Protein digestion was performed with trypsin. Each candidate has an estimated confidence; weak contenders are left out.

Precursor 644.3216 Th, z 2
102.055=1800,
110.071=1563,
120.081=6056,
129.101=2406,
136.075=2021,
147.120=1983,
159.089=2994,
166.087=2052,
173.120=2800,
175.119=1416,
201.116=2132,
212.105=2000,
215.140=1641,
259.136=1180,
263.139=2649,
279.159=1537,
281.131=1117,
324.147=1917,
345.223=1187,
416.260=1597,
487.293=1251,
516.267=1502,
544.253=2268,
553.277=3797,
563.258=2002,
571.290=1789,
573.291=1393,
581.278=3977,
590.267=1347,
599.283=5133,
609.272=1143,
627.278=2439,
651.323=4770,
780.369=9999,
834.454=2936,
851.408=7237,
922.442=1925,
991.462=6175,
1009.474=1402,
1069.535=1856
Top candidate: HWDLVEAASLF (prob. 99%)
Calculated mass: 1286.6295 Da; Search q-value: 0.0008; Termini: one end was not made by the enzyme; Order taken from the database: H1-W2, D3-V5
Fragment assignments: 102.055: immonium E, 110.071: immonium H, 120.081: immonium F, 166.087: y1, 324.147: b2, 651.323: b5, 780.369: b6, 851.408: b7, 922.442: b8, 991.462: b9-H2O, 1009.474: b9